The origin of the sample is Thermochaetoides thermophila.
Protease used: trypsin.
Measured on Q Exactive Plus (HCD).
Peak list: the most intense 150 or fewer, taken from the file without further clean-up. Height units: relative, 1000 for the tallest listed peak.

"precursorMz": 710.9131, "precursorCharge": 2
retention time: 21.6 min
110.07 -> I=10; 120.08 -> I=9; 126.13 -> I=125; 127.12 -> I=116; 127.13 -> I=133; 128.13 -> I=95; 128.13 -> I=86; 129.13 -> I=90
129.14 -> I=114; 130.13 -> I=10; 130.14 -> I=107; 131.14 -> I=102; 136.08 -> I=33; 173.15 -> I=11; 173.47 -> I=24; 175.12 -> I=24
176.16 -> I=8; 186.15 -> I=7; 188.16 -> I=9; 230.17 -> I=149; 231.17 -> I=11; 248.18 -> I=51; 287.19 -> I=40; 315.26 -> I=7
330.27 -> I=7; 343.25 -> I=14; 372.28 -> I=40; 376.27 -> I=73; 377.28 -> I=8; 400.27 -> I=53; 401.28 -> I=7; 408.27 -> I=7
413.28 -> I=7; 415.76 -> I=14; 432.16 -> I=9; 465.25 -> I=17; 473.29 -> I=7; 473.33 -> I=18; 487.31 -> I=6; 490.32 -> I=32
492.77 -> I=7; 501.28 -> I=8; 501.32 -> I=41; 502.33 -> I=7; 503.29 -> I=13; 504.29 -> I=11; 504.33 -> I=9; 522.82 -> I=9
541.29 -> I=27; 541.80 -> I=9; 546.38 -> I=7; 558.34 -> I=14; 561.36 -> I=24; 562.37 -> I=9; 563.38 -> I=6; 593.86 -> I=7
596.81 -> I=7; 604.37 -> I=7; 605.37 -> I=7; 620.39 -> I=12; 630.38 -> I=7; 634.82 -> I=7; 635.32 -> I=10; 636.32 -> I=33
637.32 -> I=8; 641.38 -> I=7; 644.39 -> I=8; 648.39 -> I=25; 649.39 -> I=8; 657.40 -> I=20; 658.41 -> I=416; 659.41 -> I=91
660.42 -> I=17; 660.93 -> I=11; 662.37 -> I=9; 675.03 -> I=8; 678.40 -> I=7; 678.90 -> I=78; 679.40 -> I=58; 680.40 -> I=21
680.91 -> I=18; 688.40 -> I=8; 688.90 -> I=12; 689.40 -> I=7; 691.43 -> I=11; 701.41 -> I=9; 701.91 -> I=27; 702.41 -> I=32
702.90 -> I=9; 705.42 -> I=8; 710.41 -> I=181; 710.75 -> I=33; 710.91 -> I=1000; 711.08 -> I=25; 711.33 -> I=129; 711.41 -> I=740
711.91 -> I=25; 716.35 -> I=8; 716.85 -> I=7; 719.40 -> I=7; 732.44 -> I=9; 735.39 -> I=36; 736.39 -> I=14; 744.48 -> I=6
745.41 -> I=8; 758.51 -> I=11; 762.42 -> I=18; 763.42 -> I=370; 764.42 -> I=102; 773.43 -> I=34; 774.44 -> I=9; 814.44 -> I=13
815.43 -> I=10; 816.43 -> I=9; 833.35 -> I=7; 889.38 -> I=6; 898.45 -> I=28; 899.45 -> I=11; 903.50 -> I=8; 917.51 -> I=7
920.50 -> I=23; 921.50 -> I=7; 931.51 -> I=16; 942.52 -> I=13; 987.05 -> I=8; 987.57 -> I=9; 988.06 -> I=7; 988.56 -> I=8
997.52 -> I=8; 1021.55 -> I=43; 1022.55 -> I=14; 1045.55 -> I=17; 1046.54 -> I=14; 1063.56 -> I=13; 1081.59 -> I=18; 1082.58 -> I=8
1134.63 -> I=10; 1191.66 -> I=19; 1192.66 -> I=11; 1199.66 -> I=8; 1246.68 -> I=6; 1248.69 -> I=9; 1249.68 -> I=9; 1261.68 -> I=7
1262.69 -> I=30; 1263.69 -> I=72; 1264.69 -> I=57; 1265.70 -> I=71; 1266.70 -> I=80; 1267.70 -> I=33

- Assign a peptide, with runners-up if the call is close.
  [TMT6plex]-GITFDPANK[TMT6plex] (firm)

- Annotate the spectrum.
  imm. F	120.08
reporter	126.13
reporter	127.12
reporter	127.13
reporter	128.13
reporter	128.13
reporter	129.13
reporter	129.14
reporter	130.13
reporter	130.14
reporter	131.14
whole tag	230.17
whole tag iso1	231.17
b1	287.19
a2	372.28
y1	376.27
y1 iso1	377.28
b2	400.27
b2 iso1	401.28
y2-NH3	473.29
a3	473.33
y2	490.32
b3	501.32
b3 iso1	502.33
y3	561.36
a4	620.39
b4-H2O	630.38
y4-NH3	641.38
b4	648.39
b4 iso1	649.39
y4	658.41
y4 iso1	659.41
p-H2O(2+)	701.91
p-H2O(2+) iso1	702.41
p-H2O(2+) iso2	702.90
p(2+)	710.91
p(2+) iso1	711.41
p(2+) iso2	711.91
b5-H2O	745.41
b5	763.42
b5 iso1	764.42
y5	773.43
y5 iso1	774.44
y6	920.50
y6 iso1	921.50
b7	931.51
y7	1021.55
y7 iso1	1022.55
b8	1045.55
y8	1134.63

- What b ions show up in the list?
  b1, b2, b3, b4, b5, b7 and b8.

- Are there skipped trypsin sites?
  Zero missed sites.

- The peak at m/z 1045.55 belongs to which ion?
  At m/z 1045.55: b8, corresponding to the first 8 residues (GITFDPAN), charge 1+.

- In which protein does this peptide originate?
  Protein HIR (CTHT_0040880, G0SA37, Chaetomium thermophilum), residues 178 to 186.